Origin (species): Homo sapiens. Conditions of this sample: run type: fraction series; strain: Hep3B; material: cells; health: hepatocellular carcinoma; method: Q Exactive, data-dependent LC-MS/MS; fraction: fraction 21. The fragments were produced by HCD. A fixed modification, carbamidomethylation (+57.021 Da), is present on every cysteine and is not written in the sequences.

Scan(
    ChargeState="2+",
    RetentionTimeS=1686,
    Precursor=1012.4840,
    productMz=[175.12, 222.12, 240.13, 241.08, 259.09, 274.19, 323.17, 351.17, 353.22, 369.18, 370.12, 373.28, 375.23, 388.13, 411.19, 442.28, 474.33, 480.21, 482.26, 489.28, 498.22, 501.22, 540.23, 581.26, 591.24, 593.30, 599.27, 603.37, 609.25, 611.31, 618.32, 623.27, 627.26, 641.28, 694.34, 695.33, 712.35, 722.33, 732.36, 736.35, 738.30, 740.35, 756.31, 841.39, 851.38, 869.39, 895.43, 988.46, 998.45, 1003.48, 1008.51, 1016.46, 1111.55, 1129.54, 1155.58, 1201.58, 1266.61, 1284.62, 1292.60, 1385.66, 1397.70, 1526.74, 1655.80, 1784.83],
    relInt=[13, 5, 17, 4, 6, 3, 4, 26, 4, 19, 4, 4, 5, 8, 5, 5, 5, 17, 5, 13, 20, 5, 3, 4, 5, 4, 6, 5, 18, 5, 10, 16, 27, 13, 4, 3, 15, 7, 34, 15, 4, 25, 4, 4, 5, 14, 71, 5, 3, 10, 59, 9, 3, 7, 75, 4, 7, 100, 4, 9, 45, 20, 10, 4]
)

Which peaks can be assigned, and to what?
y1	175.12
y2	274.19
y3	375.23
y4	489.28
y5	618.32
y6	732.36
y7	895.43
y8	1008.51
y9	1155.58
y10	1284.62
y11	1397.70
y12	1526.74
y13	1655.80
y14	1784.83
b2	240.13
b3	369.18
b4	498.22
b5	627.26
b6	740.35
b7	869.39
b8	1016.46
b9	1129.54
b10	1292.60
y10-H2O	1266.61
b2-H2O	222.12
b3-H2O	351.17
b4-H2O	480.21
b5-H2O	609.25
b6-H2O	722.33
b7-H2O	851.38
b8-H2O	998.45
a5	599.27
a6	712.35
a8	988.46
p-H2O^2	1003.48
EE-H2O internal	241.08
EE internal	259.09
EEE-H2O internal	370.12
EEE internal	388.13
EEEI internal	501.22

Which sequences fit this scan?
(pyro)-QKEEEIEFLYNENTVR (99%)

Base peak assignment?
The m/z 1284.62 peak is y10, meaning the last 10 residues (EFLYNENTVR), charge 1+.

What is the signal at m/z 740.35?
It is b6 at m/z 740.35: the first 6 residues (QKEEEI), charge 1+.

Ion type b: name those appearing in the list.
b2, b3, b4, b5, b6, b7, b8, b9 and b10.

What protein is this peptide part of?
Isoleucine--tRNA ligase, cytoplasmic (IARS1, P41252), residues 671 to 686.